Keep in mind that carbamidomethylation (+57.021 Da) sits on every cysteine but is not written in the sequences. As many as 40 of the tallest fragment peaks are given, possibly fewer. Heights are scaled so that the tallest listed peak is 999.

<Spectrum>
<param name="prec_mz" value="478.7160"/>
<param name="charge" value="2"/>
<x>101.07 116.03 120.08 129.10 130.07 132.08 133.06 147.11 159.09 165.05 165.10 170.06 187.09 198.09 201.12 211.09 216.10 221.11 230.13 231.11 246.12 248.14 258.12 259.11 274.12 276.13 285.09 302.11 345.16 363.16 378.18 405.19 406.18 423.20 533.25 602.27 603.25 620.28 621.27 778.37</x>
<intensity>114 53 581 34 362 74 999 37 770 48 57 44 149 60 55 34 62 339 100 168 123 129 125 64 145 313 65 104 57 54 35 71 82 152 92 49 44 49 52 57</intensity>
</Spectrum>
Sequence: QFFQSWN (98%)
Elemental formula: C46H57N11O12 | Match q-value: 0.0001 | From protein: Macrophage-capping protein (capgb, A0A8M9PW43) | Protein positions: 356-362 | Taxon: Danio rerio | Order not fixed by the main ion series: Q1-F2, S5-W6
Identified fragments:
101.07: a1
116.03: y1-NH3
120.08: Imm-F
133.06: y1
159.09: Imm-W
198.09: int(QS-H2O)
216.10: int(QS)
246.12: int(SW-CO)
248.14: a2
258.12: b2-H2O
259.11: b2-NH3
274.12: int(SW)
276.13: b2
302.11: y2-NH3
345.16: int(FQS-H2O)
363.16: int(FQS)
405.19: b3-H2O
406.18: y3
423.20: b3
533.25: b4-H2O
620.28: b5-H2O
621.27: b5-NH3

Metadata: Taxon: Danio rerio. Sample conditions: material: larval heads. The proteins had been digested by trypsin. What were the spectra measured on? Q Exactive. The peak lists were processed by MaxQuant, which moves fragments of known charge to their 1+ m/z.